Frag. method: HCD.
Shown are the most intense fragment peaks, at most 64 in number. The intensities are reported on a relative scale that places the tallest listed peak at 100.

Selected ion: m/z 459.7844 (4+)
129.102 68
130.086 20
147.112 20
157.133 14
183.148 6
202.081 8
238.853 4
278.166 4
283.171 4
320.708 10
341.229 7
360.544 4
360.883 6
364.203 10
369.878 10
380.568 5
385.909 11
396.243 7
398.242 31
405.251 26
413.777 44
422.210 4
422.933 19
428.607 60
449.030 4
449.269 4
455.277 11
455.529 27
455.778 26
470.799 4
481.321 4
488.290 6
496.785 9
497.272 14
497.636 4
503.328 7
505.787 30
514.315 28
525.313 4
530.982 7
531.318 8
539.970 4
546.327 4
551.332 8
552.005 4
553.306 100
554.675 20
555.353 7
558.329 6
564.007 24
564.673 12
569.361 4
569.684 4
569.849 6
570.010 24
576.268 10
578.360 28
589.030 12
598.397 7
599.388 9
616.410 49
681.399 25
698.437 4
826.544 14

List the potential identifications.
AIRPDKKSNPIIRTVK - near certain, 99%

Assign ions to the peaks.
553.306 b5+
129.102 y1-H2O+
428.607 y11+++
616.410 y5+
413.777 y7++
505.787 b9++
514.315 y9++
578.360 y10++
455.529 precursor-NH3++++
455.778 precursor-NH3++++ M+1
405.251 b7++
681.399 b6+
564.007 b15+++
130.086 y1-NH3+
147.112 y1+
157.133 a2+
826.544 y7+
497.272 b9-NH3++
589.030 y15+++
455.277 precursor-H2O++++
385.909 y10+++
369.878 b10+++
599.388 y5-NH3+
496.785 b9-H2O++
531.318 b14+++ M+1
202.081 internal SN
551.332 y14+++
530.982 b14+++
396.243 b7-H2O++
598.397 y5-H2O+
341.229 b3+
503.328 y4+
569.849 y10-NH3++
569.361 y10-H2O++
525.313 a5+
470.799 y8++